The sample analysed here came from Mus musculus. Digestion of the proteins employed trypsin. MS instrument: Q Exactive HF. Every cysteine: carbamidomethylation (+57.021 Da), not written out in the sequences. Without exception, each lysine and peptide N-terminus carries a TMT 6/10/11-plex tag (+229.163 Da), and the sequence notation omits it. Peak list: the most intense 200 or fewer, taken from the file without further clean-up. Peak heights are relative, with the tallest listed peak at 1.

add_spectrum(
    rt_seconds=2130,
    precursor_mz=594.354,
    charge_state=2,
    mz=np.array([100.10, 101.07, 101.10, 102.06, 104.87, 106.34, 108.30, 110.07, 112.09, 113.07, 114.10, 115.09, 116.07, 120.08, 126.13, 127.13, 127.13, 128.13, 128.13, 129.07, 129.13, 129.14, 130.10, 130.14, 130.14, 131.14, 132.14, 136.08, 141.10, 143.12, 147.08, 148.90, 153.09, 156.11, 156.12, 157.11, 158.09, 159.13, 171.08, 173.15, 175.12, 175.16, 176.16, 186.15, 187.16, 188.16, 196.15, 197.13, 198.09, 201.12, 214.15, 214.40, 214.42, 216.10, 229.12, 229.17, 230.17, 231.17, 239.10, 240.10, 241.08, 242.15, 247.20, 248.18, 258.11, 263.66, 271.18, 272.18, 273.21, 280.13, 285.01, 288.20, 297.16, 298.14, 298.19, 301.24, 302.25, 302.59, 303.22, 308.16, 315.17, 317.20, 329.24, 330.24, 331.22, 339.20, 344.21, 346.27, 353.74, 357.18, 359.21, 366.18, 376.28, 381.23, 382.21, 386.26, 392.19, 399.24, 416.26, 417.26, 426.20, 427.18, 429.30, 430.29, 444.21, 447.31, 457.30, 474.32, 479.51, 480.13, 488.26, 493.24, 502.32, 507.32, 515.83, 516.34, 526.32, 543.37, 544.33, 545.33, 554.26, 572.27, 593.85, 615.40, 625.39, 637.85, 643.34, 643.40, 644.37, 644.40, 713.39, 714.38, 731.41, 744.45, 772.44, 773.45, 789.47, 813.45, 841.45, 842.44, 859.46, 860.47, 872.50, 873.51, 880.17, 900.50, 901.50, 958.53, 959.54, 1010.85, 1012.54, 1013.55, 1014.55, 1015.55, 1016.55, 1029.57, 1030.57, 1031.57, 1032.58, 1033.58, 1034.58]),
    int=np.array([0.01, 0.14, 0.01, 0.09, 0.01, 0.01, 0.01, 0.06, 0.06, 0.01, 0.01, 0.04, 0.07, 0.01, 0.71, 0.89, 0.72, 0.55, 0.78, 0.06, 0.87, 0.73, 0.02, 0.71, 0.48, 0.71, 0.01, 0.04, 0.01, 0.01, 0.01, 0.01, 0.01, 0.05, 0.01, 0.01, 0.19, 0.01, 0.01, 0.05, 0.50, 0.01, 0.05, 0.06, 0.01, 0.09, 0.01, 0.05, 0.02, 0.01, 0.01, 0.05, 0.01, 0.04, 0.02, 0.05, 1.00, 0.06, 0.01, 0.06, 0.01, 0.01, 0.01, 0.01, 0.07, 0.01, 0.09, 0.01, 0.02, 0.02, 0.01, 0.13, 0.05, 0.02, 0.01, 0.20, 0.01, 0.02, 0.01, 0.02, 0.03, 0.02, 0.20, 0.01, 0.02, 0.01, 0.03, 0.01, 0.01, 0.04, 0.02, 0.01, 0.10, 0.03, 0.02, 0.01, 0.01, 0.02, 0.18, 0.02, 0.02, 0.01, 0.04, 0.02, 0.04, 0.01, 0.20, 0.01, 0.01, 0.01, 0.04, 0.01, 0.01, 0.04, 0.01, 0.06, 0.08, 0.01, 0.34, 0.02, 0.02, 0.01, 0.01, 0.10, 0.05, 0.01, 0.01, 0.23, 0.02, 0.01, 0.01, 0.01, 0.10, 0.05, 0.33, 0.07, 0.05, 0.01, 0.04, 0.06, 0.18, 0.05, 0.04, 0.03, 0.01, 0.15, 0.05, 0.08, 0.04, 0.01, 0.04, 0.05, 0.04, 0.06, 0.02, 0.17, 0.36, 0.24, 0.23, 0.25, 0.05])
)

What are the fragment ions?
y1 +R (175.12); y2 +I (288.20); y3 +Q (416.26); y5 +VE (644.37); y6 +S (731.41); y7 +Q (859.46); b1 +V (329.24); b2 +Q (457.30); b3 +S (544.33); b4 +V (643.40); b5 +E (772.44); b6 +Q (900.50); y1-H2O (157.11); y1-NH3 (158.09); y2-NH3 (271.18); y3-NH3 (399.24); y7-H2O (841.45); y7-NH3 (842.44); b3-H2O (526.32); b4-H2O (625.39); a1 (301.24); a2 (429.30); a3 (516.34); a4 (615.40); a5 (744.45); a6 (872.50); internal QS-H2O (198.09); internal VE-CO (201.12); internal QI-CO (214.15); internal QS (216.10); internal VE (229.12); internal EQ-H2O (240.10); internal QI (242.15); internal EQ (258.11); internal QSV-H2O (297.16); internal QSV (315.17); internal VEQ (357.18); internal QSVE (444.21); immonium Q (101.07); immonium E (102.06); immonium R-NH3 (112.09); intact tag (230.17); reporter (126.13); reporter (127.13); reporter (127.13); reporter (128.13); reporter (128.13); reporter (129.13); reporter (129.14); reporter (130.14); reporter (130.14); reporter (131.14); reporter iso1 (132.14); intact tag iso1 (231.17); y2-NH3 iso1 (272.18); a1 iso1 (302.25); b1 iso1 (330.24); y3 iso1 (417.26); b3 iso1 (545.33); b4 iso1 (644.40); b5 iso1 (773.45); y7 iso1 (860.47); a6 iso1 (873.51); b6 iso1 (901.50)

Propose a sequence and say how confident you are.
VQSVEQIR, 99%

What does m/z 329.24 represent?
The ion observed at m/z 329.24 is b1. It represents the first residue (V), charge 1+.

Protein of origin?
C-terminal-binding protein 1 (Ctbp1, O88712), residues 156 to 163; it is shared, with other genes numbering 1.

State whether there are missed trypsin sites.
No, none.

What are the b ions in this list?
b1, b2, b3, b4, b5 and b6.